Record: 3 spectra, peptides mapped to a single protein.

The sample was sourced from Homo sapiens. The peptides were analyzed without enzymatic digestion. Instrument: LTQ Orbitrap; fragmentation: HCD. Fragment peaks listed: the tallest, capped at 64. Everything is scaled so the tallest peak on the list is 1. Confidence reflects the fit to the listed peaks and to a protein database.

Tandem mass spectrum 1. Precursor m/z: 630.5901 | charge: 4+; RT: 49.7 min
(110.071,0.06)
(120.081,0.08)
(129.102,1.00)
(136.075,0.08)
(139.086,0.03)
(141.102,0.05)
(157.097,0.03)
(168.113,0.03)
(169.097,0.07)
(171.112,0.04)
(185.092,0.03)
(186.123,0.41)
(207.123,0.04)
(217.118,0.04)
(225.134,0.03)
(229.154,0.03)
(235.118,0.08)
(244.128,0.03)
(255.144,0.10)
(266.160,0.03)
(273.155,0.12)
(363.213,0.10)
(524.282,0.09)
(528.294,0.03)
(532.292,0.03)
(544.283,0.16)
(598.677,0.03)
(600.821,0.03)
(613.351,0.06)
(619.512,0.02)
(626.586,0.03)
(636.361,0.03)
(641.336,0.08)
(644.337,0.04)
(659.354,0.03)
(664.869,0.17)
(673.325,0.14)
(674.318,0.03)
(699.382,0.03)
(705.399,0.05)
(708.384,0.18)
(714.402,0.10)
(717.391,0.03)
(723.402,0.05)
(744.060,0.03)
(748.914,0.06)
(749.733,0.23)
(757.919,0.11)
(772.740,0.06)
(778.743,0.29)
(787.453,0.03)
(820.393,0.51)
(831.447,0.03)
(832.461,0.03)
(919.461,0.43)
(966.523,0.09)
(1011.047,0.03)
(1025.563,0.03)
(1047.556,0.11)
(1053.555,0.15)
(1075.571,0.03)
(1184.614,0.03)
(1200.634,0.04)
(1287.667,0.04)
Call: GKSPEDLERLLPHKVFEGNRPT (99%)
Peak annotations:
y2	217.12
y5	544.28
y6	673.33
y7	820.39
y8	919.46
y9	1047.56
y9++	524.28
y10	1184.61
y11++	641.34
y17++	1011.05
y18++	1075.57
y19+++	749.73
y20+++	778.74
b2	186.12
b3	273.16
b17+++	659.35
b21++	1200.63
b2-H2O	168.11
b2-NH3	169.10
b3-H2O	255.14
SP-CO internal	157.10
SP internal	185.09
PH-CO internal	207.12
PH internal	235.12
HK internal	266.16
PHK internal	363.21
imm H	110.07
imm F	120.08

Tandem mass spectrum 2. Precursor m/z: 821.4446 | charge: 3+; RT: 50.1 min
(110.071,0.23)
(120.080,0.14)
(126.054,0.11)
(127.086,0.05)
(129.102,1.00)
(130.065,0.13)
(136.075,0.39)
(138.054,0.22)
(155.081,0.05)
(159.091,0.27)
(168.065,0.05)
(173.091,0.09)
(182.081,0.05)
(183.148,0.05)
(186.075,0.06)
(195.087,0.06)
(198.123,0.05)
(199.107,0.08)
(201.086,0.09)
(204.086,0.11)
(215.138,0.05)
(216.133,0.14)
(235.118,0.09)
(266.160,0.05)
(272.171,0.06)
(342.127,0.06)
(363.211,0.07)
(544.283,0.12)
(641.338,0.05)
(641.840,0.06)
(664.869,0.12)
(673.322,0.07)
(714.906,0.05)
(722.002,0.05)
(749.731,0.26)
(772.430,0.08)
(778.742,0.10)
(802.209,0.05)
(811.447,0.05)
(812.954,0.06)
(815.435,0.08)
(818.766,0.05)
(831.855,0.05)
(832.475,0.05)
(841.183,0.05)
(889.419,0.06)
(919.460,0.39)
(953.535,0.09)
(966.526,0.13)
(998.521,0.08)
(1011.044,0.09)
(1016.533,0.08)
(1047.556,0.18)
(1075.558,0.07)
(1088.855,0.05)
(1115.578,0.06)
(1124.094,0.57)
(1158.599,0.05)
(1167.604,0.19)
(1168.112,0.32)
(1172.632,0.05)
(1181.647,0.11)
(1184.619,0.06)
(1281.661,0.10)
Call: KSPEDLERLLPHKVFEGNRPT (99%)
Peak annotations:
y5	544.28
y6	673.32
y8	919.46
y9	1047.56
y10	1184.62
y11	1281.66
y11++	641.34
y14++	832.48
y16++	953.54
y17++	1011.04
y18++	1075.56
y19++	1124.09
y19+++	749.73
y20++	1167.60
y20+++	778.74
b2	216.13
b10	1181.65
b13++	772.43
y19-NH3++	1115.58
y20-H2O++	1158.60
b2-H2O	198.12
b2-NH3	199.11
b14-H2O++	812.95
parent-H2O+++	815.44
PED internal	342.13
PHK internal	363.21
imm H	110.07
imm F	120.08
y11++ iso1	641.84
y20++ iso1	1168.11

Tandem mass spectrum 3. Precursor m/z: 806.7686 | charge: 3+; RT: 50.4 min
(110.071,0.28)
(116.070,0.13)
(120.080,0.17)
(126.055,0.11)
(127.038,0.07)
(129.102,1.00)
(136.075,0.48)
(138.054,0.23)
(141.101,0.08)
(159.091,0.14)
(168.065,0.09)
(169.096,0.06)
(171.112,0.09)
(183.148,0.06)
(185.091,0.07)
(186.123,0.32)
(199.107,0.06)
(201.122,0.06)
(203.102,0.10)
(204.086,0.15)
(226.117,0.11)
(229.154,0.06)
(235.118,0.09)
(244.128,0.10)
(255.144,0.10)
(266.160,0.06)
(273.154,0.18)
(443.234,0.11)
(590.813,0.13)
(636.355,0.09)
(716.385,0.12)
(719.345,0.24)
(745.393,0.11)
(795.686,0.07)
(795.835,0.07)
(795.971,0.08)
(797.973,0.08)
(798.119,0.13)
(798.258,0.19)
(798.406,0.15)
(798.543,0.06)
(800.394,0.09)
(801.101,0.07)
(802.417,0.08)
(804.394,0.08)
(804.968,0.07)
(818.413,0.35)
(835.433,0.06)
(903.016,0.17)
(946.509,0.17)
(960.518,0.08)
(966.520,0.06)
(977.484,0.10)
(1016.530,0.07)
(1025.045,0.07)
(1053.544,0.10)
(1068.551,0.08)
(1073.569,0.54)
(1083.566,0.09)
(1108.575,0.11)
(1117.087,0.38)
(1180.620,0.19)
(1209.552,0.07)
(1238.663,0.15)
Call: GKSPEDLERLLPHKVFEGNRP (99%)
Peak annotations:
y1	116.07
y4	443.23
y6	719.35
y7	818.41
y8	946.51
y9	1083.57
y10	1180.62
y10++	590.81
y15++	903.02
y16++	960.52
y17++	1025.05
y18++	1073.57
y19++	1117.09
b2	186.12
b3	273.15
b11	1238.66
y7-H2O	800.39
y17-NH3++	1016.53
b2-NH3	169.10
b3-H2O	255.14
SP internal	185.09
PH internal	235.12
HK internal	266.16
imm H	110.07
imm F	120.08

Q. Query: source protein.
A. Glucose-6-phosphate isomerase (GPI, P06744).

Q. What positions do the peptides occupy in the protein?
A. GKSPEDLERLLPHKVFEGNRP (453-473), GKSPEDLERLLPHKVFEGNRPT (453-474), KSPEDLERLLPHKVFEGNRPT (454-474).

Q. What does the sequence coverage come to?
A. 4%, that is 22 of 558 residues.